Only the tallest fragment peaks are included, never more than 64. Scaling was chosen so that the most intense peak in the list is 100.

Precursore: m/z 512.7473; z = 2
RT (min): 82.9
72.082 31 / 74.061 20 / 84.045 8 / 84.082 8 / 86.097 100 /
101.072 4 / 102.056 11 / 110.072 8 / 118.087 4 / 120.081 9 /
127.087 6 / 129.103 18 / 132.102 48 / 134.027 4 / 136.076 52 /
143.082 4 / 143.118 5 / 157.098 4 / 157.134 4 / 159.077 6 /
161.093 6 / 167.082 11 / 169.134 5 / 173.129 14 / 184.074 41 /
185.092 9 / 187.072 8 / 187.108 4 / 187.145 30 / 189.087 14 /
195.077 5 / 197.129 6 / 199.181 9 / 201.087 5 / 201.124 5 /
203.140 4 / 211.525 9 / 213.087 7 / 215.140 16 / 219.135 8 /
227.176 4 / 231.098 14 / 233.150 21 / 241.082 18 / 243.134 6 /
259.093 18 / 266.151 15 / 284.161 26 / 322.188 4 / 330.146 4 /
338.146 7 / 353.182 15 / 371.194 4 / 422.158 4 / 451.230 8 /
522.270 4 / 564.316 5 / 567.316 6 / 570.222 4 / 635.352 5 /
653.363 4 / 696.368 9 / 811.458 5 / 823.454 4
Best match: EEYPSVSTL (highly likely, 90%)
Mods: none
Molecular formula: C45H69N9O18
Calculated mass: 1023.4761 Da
Error: +3.9 ppm
Matched intensity: 58%
Bond coverage: 4 of 8
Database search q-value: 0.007
Protein: Zinc finger and BTB domain-containing protein 11 (ZBTB11, O95625)
Location: 1003-1011
Species: Homo sapiens
Order not fixed by the main ion series: P4-S7
Identified fragments:
- 72.082: Imm-V
- 74.061: Imm-T
- 84.045: Imm-E-H2O
- 86.097: Imm-L/I
- 102.056: a1
- 132.102: y1
- 136.076: Imm-Y
- 157.098: PS-CO internal
- 161.093: ST-CO internal
- 167.082: PS-H2O internal
- 185.092: PS internal
- 187.108: SV internal
- 189.087: ST internal
- 215.140: y2-H2O
- 231.098: a2
- 233.150: y2
- 241.082: b2-H2O
- 259.093: b2
- 266.151: PSV-H2O internal
- 284.161: PSV internal
- 371.194: PSVS internal
- 422.158: b3

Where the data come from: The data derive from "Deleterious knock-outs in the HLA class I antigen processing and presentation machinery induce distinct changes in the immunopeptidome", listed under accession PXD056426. The material is from Homo sapiens. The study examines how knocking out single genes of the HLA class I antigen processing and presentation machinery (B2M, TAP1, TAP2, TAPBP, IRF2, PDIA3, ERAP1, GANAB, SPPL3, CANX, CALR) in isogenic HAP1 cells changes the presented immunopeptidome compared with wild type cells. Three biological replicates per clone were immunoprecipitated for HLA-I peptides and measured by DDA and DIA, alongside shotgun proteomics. Conditions of this sample: strain: HAP1; material: cultured cells; extract: HLA class I immunopeptides (W6/32 immunoprecipitation). No enzymatic digestion preceded the measurement of these peptides. Mass spectrometer Q Exactive HF, fragmentation HCD.